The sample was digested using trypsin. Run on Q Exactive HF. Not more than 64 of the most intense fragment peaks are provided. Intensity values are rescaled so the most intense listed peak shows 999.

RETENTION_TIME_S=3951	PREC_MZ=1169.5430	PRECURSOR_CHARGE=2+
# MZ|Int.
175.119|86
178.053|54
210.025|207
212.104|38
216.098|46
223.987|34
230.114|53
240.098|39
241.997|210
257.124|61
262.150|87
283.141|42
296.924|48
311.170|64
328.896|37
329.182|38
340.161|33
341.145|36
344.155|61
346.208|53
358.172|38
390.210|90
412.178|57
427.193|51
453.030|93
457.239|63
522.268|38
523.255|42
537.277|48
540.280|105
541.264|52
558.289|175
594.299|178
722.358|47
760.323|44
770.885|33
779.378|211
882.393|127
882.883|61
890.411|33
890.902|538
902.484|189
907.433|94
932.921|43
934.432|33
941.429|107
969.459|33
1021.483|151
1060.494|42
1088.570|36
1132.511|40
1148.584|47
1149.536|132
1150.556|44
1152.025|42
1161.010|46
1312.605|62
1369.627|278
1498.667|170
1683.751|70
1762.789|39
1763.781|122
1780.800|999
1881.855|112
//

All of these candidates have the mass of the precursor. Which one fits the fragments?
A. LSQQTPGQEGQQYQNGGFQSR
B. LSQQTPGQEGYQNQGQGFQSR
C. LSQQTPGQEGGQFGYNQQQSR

B, sequence LSQQTPGQEGYQNQGQGFQSR. Match counts for b and y ions: 17 for A, 22 for B and 15 for C.

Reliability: very high, 99%
Peak annotations:
y1	175.119
internal QT-H2O	212.104
internal SQ	216.098
internal QT	230.114
internal QQ	257.124
y2	262.150
internal PGQ	283.141
b3-H2O	311.170
b3	329.182
internal QQT-H2O	340.161
internal SQQ	344.155
internal QQT	358.172
y3	390.210
b4	457.239
y4	537.277
b5-H2O	540.280
b5-NH3	541.264
b5	558.289
y5	594.299
y6	722.358
y7	779.378
y16-NH3²⁺	882.393
y8-NH3	890.411
y16²⁺	890.902
y8	907.433
y17-NH3²⁺	932.921
y17²⁺	941.429
b9	969.459
y9	1021.483
y10-NH3	1132.511
y10	1149.536
y11	1312.605
y12	1369.627
y13	1498.667
y15	1683.751
y16-H2O	1762.789
y16-NH3	1763.781
y16	1780.800
y17	1881.855